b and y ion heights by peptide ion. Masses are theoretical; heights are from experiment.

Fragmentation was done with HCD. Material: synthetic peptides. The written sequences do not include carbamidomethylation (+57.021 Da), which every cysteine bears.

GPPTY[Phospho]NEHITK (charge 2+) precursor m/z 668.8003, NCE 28
147.113 | 5 y1
155.081 | 36 b2
248.160 | 12 y2
361.245 | 3 y3
591.763 | 31 y9(2+)
595.748 | 3 b10(2+)
640.290 | 24 y10(2+)
976.356 | 2 b8
984.419 | 8 y7
1085.466 | 12 y8
1089.440 | 10 b9
1182.519 | 100 y9

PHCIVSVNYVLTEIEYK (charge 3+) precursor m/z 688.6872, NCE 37
147.113 | 42 y1
235.119 | 48 b2
310.176 | 54 y2
395.150 | 37 b3
439.219 | 9 y3
454.226 | 9 b8(2+)
508.234 | 35 b4
535.758 | 10 b9(2+)
552.303 | 23 y4
579.308 | 10 y9(2+)
607.302 | 53 b5
681.345 | 21 y5
694.334 | 38 b6
782.393 | 62 y6
793.403 | 18 b7
895.477 | 100 y7
907.445 | 66 b8
994.546 | 29 y8
1070.509 | 28 b9

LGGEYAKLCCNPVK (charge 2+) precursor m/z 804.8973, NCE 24
147.113 | 17 y1
343.234 | 53 y3
357.177 | 15 b4
520.240 | 14 b5
591.277 | 35 b6
626.812 | 19 y10(2+)
633.784 | 37 b11(2+)
682.310 | 18 b12(2+)
719.372 | 37 b7
719.844 | 19 y12(2+)
748.355 | 42 y13(2+)
777.338 | 58 y6
832.456 | 39 b8
890.422 | 100 y7
992.487 | 11 b9
1018.517 | 57 y8
1089.554 | 42 y9
1252.618 | 13 y10
1266.561 | 35 b11

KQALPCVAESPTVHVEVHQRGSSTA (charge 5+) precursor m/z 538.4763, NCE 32
110.071 | 20 immonium H
191.103 | 8 y2
257.161 | 5 b2
269.671 | 7 b5(2+)
328.198 | 11 b3
349.686 | 9 b6(2+)
422.207 | 11 y8(2+)
434.739 | 3 b8(2+)
436.553 | 4 y12(3+)
441.282 | 100 b4
471.741 | 14 y9(2+)
499.260 | 4 b9(2+)
503.259 | 5 y14(3+)
535.609 | 63 y15(3+)
538.335 | 68 b5
564.620 | 46 y16(3+)
578.289 | 7 y6
585.797 | 9 y11(2+)
631.313 | 14 y18(3+)
641.827 | 2 b12(2+)
654.326 | 43 y12(2+)
664.336 | 6 y19(3+)
698.365 | 59 b6
703.860 | 16 y13(2+)
704.362 | 12 b19(3+)
706.348 | 20 y7
754.384 | 19 y14(2+)
797.434 | 11 b7
802.911 | 61 y15(2+)
804.413 | 7 b22(3+)
843.407 | 12 y8
846.427 | 58 y16(2+)
910.948 | 14 y17(2+)
942.475 | 7 y9
946.466 | 18 y18(2+)
1071.518 | 11 y10
1170.586 | 6 y11
1307.645 | 5 y12

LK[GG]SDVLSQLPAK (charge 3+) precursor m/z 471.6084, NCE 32
147.113 | 22 y1
218.150 | 10 y2
279.648 | 1 b4(2+)
315.203 | 100 y3
322.192 | 2 y6(2+)
329.182 | 8 b5(2+)
356.229 | 10 b2
428.287 | 27 y4
443.261 | 4 b3
556.345 | 12 y5
558.288 | 19 b4
643.377 | 83 y6
657.357 | 64 b5
756.461 | 13 y7
770.441 | 8 b6
985.531 | 1 b8

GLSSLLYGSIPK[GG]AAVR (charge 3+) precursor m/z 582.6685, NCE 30
171.113 | 19 b2
175.119 | 3 y1
258.145 | 6 b3
274.187 | 2 y2
345.177 | 2 b4
345.224 | 4 y3
378.230 | 100 y6(2+)
416.262 | 8 y4
434.772 | 5 y7(2+)
458.261 | 3 b5
506.799 | 3 y9(2+)
571.345 | 2 b6
588.330 | 12 y10(2+)
644.872 | 8 y11(2+)
658.399 | 6 y5
701.414 | 3 y12(2+)
744.930 | 2 y13(2+)
755.452 | 98 y6
788.446 | 4 y14(2+)
868.536 | 6 y7
955.568 | 8 y8
1012.590 | 33 y9
1175.653 | 17 y10
1288.737 | 2 y11

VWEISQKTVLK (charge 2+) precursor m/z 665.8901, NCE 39
147.113 | 86 y1
260.197 | 49 y2
286.155 | 100 b2
359.265 | 11 y3
415.198 | 39 b3
460.313 | 41 y4
588.408 | 21 y5
803.499 | 64 y7
916.583 | 38 y8
972.515 | 9 b8
1045.625 | 48 y9

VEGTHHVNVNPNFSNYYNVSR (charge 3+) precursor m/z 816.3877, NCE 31
175.119 | 13 y1
229.118 | 17 b2
262.151 | 20 y2
361.219 | 8 y3
437.712 | 47 b8(2+)
475.262 | 23 y4
487.246 | 21 b9(2+)
524.246 | 12 b5
544.268 | 50 b10(2+)
592.794 | 9 b11(2+)
638.326 | 57 y5
649.815 | 12 b12(2+)
661.305 | 33 b6
680.818 | 33 y11(2+)
723.350 | 19 b13(2+)
760.374 | 26 b7
801.389 | 43 y6
874.417 | 37 b8
915.432 | 55 y7
973.485 | 39 b9
1002.464 | 100 y8
1087.528 | 90 b10
1149.532 | 65 y9
1263.575 | 26 y10
1360.628 | 51 y11
1474.671 | 7 y12

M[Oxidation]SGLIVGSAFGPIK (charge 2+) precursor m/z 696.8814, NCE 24
147.113 | 5 y1
235.075 | 53 b2
292.096 | 37 b3
357.250 | 7 y3
405.180 | 94 b4
414.271 | 16 y4
494.795 | 1 y10(2+)
518.264 | 58 b5
561.340 | 10 y5
617.333 | 24 b6
632.377 | 7 y6
674.354 | 3 b7
719.409 | 11 y7
761.386 | 1 b8
776.430 | 92 y8
832.423 | 2 b9
875.499 | 100 y9
979.492 | 2 b10
988.583 | 58 y10
1101.667 | 8 y11
1158.688 | 14 y12
1245.720 | 4 y13

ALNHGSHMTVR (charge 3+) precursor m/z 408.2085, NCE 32
175.119 | 44 y1
185.128 | 20 b2
247.130 | 1 b5(2+)
253.641 | 1 y4(2+)
274.187 | 12 y2
322.171 | 20 y5(2+)
359.175 | 8 b7(2+)
365.687 | 5 y6(2+)
375.235 | 79 y3
394.198 | 25 y7(2+)
462.727 | 86 y8(2+)
475.219 | 1 b9(2+)
506.276 | 91 y4
519.749 | 35 y9(2+)
576.291 | 6 y10(2+)
580.284 | 8 b6
643.334 | 23 y5
717.343 | 5 b7
730.366 | 30 y6
787.388 | 100 y7
924.447 | 4 y8

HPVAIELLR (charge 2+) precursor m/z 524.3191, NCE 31
175.119 | 31 y1
235.119 | 60 b2
288.203 | 6 y2
334.187 | 6 b3
401.287 | 9 y3
405.224 | 4 b4
455.790 | 96 y8(2+)
518.309 | 2 b5
530.330 | 12 y4
643.414 | 15 y5
647.351 | 3 b6
714.451 | 75 y6
760.435 | 4 b7
813.519 | 54 y7
910.572 | 100 y8

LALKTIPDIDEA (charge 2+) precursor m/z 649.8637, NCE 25
185.128 | 31 b2
219.098 | 21 y2
298.213 | 7 b3
334.124 | 28 y3
369.250 | 1 b7(2+)
426.307 | 8 b4
426.763 | 8 b8(2+)
447.209 | 5 y4
483.305 | 10 b9(2+)
527.355 | 14 b5
540.819 | 69 b10(2+)
557.803 | 1 y10(2+)
562.235 | 2 y5
605.340 | 21 b11(2+)
640.439 | 100 b6
659.288 | 72 y6
737.492 | 4 b7
772.372 | 3 y7
852.519 | 35 b8
873.420 | 1 y8
965.603 | 40 b9
1001.515 | 5 y9
1080.630 | 44 b10
1114.599 | 7 y10
1185.636 | 1 y11
1209.672 | 1 b11

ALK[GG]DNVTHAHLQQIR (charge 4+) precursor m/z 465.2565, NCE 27
175.119 | 5 y1
185.128 | 15 b2
288.203 | 4 y2
329.206 | 6 y5(2+)
334.858 | 5 y8(3+)
368.540 | 8 y9(3+)
378.206 | 1 b6(2+)
397.735 | 7 y6(2+)
401.207 | 2 b10(3+)
401.563 | 4 y10(3+)
416.262 | 17 y3
427.266 | 7 b3
428.730 | 2 b7(2+)
433.254 | 25 y7(2+)
439.578 | 5 y11(3+)
477.920 | 15 y12(3+)
481.588 | 2 b12(3+)
501.783 | 50 y8(2+)
524.274 | 2 b13(3+)
542.293 | 5 b4
544.320 | 22 y4
552.307 | 100 y9(2+)
558.633 | 85 y13(3+)
561.969 | 1 b14(3+)
596.327 | 23 y14(3+)
601.307 | 12 b10(2+)
601.841 | 17 y10(2+)
656.336 | 13 b5
657.404 | 12 y5
657.849 | 2 b11(2+)
658.863 | 16 y11(2+)
716.376 | 25 y12(2+)
755.405 | 6 b6
794.463 | 17 y6
865.500 | 12 y7